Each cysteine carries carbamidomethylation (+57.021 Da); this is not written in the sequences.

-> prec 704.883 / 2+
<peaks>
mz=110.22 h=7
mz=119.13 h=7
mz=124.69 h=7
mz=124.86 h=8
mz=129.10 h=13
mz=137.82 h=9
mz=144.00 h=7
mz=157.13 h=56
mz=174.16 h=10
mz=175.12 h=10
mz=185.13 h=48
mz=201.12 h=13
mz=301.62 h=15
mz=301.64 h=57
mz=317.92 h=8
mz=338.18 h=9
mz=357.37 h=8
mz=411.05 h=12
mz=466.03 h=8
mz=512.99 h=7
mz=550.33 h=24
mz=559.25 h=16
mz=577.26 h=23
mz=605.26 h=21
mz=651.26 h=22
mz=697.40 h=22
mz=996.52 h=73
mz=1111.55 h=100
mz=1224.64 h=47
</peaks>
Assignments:
175.12 → y1 +R
338.18 → y2 +Y
550.33 → y4 +VL
697.40 → y5 +F
996.52 → y8 +GNQ
1111.55 → y9 +D
1224.64 → y10 +I
185.13 → b2 +AL
157.13 → a2
Rank 1: ALIDGNQFVLYR (confidence 99%)
Elemental formula: C65H101N17O18 | Bonds covered: 7 of 11 | From protein: Kininogen 1 L homeolog precursor (kng1.L, Q5XKA7) | Protein positions: 45-56 | Observed mass: 1407.751 Da | Order not fixed by the main ion series: A1-L2, G5-Q7, V9-L10

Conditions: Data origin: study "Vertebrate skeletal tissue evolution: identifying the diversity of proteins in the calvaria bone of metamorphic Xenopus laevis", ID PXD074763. The biological source of the sample is Xenopus laevis. Sample details: material: calvaria bone (frontoparietal); time: stage NF60 (metamorphic tadpole). Protein digestion was performed with trypsin. Instrument used: Q Exactive HF-X. Multiply charged fragments may be listed at their singly charged m/z, since the data were charge-deconvoluted.